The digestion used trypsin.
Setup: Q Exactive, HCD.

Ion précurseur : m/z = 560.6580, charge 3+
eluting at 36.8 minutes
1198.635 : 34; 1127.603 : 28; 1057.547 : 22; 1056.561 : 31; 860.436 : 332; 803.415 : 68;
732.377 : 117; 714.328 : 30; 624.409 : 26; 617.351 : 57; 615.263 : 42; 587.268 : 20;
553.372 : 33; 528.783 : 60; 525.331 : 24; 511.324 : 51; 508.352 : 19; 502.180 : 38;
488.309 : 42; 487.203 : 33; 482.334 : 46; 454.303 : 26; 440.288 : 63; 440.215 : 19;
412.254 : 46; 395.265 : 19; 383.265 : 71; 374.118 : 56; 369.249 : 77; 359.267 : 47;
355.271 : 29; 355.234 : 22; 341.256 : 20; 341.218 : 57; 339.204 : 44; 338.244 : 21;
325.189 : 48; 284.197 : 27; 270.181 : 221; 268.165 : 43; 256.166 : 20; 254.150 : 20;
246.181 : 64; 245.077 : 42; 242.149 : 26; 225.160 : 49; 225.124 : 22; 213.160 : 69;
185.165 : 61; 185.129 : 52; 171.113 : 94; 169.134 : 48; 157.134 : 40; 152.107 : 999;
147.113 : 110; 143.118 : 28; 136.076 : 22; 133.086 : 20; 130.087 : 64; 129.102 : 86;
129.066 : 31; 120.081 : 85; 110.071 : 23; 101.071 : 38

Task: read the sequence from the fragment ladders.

The precursor has m/z 560.6580 and charge 3+, which gives a neutral mass of 1678.952 Da.

In the y series, reading runs from the C-terminus and begins at water plus a proton (19.018):
y1 147.113: +128.095 = K
y2 246.181: +99.068 = V
y3 359.267: +113.086 = L/I
y4 488.309: +129.042 = E
y5 617.351: +129.042 = E
y6 732.377: +115.026 = D
y7 803.415: +71.038 = A
y8 860.436: +57.021 = G
y? 1056.561: +196.125 = a gap (could be P + V, in either order)
y? 1127.603: +71.042 = A
y? 1198.635: +71.032 = A
What remains between the final y ion and the whole peptide (MH+)? 481.32 = a gap (residues unknown)

Reading the b ions from the N-terminus, with a proton (1.007) as the start:
b2 171.113: +170.106 = a gap (could be A + V, or G + L/I, in either order)
b3 270.181: +99.068 = V
b4 383.265: +113.084 = L/I
b5 482.334: +99.069 = V
b6 553.372: +71.038 = A
b7 624.409: +71.037 = A

The steps fix {170.106}VLVAA{196.125}GADEELVK, where a mass stands for residues that they leave open. Leu and Ile weigh the same, so both are written L.

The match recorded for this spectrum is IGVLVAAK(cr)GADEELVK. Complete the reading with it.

170.106 Da is IG, whose residues add up to 170.106.
196.125 Da is K(cr), whose residues add up to 196.121.
Total: 1678.951 Da calculated, 1678.952 Da from the precursor.

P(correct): 99%
Peak assignments:
129.102: y1-H2O
130.087: y1-NH3
143.118: a2
147.113: y1
171.113: b2
242.149: int. VAA
246.181: y2
270.181: b3
284.197: int. LVA
325.189: int. AK(cr)G
339.204: int. AAK(cr)
341.256: y3-H2O
355.234: int. LVAA
355.271: a4
359.267: y3
369.249: int. GVLV
374.118: int. DEE
383.265: b4
440.215: int. K(cr)GAD
482.334: b5
487.203: int. DEEL
488.309: y4
528.783: y9(2+)
553.372: b6
617.351: y5
624.409: b7
732.377: y6
803.415: y7
860.436: y8
1056.561: y9
1127.603: y10
1198.635: y11